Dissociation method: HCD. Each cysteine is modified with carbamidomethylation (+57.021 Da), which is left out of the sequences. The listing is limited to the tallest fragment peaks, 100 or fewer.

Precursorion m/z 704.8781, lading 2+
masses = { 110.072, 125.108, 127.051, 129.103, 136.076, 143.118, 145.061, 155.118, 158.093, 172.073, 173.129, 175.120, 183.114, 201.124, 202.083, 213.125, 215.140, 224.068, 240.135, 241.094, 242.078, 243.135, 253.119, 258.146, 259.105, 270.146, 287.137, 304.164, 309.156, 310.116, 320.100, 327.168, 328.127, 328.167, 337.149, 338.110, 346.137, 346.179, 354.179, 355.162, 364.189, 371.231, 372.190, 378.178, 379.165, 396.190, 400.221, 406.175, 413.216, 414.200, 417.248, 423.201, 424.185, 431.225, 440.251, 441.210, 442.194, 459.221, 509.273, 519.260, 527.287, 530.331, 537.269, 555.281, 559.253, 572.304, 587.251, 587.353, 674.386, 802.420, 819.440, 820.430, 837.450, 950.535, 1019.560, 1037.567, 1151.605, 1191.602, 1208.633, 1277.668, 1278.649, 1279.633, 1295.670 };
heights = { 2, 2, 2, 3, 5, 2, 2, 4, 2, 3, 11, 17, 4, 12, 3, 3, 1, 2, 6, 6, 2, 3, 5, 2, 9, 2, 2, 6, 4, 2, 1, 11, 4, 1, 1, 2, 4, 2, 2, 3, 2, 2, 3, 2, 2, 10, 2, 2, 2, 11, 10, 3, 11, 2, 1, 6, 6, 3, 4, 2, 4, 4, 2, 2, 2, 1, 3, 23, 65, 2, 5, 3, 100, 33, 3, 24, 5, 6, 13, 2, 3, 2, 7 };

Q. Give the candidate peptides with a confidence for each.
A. LSGNSLYSGLLER [0.99]

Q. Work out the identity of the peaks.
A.
175.120,y1
304.164,y2
417.248,y3
530.331,y4
587.353,y5
674.386,y6
837.450,y7
950.535,y8
1037.567,y9
1151.605,y10
1208.633,y11
1295.670,y12
201.124,b2
258.146,b3
372.190,b4
459.221,b5
572.304,b6
158.093,y1-17
287.137,y2-17
400.221,y3-17
819.440,y7-18
820.430,y7-17
1019.560,y9-18
1191.602,y11-17
1278.649,y12-17
183.114,b2-18
240.135,b3-18
354.179,b4-18
355.162,b4-17
441.210,b5-18
442.194,b5-17
555.281,b6-17
173.129,a2
431.225,a5
127.051,internal-SG-18
145.061,internal-SG
172.073,internal-GN
202.083,internal-NS
215.140,internal-LE-28
241.094,internal-SGN-18
243.135,internal-LE
259.105,internal-SGN
346.137,internal-SGNS
346.179,internal-SLY-18
364.189,internal-SLY
371.231,internal-SGLL
136.076,Imm-Y

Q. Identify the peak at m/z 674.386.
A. The ion y6 gives the peak at m/z 674.386; it corresponds to the last 6 residues (SGLLER), charge 1+.